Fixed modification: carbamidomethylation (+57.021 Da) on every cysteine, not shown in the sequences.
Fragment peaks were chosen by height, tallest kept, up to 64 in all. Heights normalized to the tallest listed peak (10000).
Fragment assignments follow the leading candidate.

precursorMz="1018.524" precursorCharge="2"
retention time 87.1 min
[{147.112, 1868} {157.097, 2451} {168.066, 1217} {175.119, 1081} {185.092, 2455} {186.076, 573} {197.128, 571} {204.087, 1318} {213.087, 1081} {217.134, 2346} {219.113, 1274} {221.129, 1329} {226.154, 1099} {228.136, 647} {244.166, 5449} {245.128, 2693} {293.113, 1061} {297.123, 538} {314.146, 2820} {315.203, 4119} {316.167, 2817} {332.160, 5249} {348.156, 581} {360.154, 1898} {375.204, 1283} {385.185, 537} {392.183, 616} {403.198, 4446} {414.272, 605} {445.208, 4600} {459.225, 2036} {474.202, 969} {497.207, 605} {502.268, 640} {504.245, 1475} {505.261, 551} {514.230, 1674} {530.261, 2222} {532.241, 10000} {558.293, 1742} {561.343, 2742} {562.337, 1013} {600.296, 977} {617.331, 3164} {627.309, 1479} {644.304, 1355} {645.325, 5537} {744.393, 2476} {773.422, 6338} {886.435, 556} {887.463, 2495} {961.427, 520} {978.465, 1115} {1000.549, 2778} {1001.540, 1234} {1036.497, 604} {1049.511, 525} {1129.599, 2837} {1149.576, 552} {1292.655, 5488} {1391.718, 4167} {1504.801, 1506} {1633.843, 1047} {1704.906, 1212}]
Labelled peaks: y1+ = 147.112 | y2+ = 244.166 | y3+ = 315.203 | y4+ = 414.272 | y5+ = 561.343 | y7+ = 773.422 | y8+ = 887.463 | y9+ = 1000.549 | y10+ = 1129.599 | y11+ = 1292.655 | y12+ = 1391.718 | y13+ = 1504.801 | y14+ = 1633.843 | y15+ = 1704.906 | b2+ = 185.092 | b3+ = 332.160 | b4+ = 403.198 | b5+ = 532.241 | b6+ = 645.325 | b7+ = 744.393 | b9+ = 1036.497 | b10+ = 1149.576 | y2-H2O+ = 226.154 | b3-H2O+ = 314.146 | b4-H2O+ = 385.185 | b5-H2O+ = 514.230 | b6-H2O+ = 627.309 | a2+ = 157.097 | a4+ = 375.204 | a5+ = 504.245 | a6+ = 617.331 | int PD = 213.087 | int PF-CO = 217.134 | int FA = 219.113 | int LN = 228.136 | int PF = 245.128 | int YE = 293.113 | int PFA = 316.167 | int FAE = 348.156 | int PDF = 360.154 | int VYE = 392.183 | int PFAE = 445.208 | int PDFV = 459.225 | int NPDF = 474.202 | int PDFVA = 530.261 | int PFAEI = 558.293
Best match: SPFAEIVYELNPDFVAPK - 99%
Elemental formula: C97H142N20O28; Calculated mass: 2035.0302 Da; Matched intensity: 88%; Cleavages seen: 15 of 17; Protein: Asparagine--tRNA ligase, cytoplasmic (DPMN_115453, A0A9D4QSH3); Position in protein: 377-394; Protein's organism: Dreissena polymorpha; Measured neutral mass: 2035.033 Da; Order not fixed by the main ion series: S1-P2, P12-D13

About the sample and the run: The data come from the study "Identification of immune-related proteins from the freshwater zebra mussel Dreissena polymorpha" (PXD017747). The sample derives from Dreissena polymorpha. Protease used: trypsin. Instrument = Q Exactive HF.